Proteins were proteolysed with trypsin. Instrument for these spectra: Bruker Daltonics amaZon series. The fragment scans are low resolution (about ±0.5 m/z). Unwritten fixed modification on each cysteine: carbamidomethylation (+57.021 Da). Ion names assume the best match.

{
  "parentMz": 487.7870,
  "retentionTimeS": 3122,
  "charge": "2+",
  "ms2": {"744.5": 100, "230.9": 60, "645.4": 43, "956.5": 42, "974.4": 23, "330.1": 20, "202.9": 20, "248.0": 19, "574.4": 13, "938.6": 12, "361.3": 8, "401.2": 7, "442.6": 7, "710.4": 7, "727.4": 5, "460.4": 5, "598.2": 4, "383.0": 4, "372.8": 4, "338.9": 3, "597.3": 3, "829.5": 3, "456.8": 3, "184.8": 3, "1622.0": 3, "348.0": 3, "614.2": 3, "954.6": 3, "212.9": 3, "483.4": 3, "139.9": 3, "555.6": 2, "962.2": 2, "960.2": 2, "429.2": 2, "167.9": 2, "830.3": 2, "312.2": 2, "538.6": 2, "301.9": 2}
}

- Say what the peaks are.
  361.3: y3 +LTK | 460.4: y4 +V | 230.9: y4++ | 574.4: y5 +N | 645.4: y6 +A | 744.5: y7 +V | 372.8: y7++ | 330.1: b3 +TEV | 401.2: b4 +A | 614.2: b6 +NV | 312.2: b3-H2O | 597.3: b6-NH3 | 710.4: b7-NH3

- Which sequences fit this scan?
  TEVANVLTK
Confidence: high, 99%
Also possible: n/a

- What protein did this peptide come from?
  Metal-binding domain-containing protein (dnm_065280, A0A975BS71), residues 57 to 65.

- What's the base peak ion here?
  The ion at m/z 744.5 is y7, corresponding to the last 7 residues (VANVLTK), charge 1+.

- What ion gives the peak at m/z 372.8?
  Ion: y7++. m/z: 372.8. Corresponds to the last 7 residues (VANVLTK), charge 2+.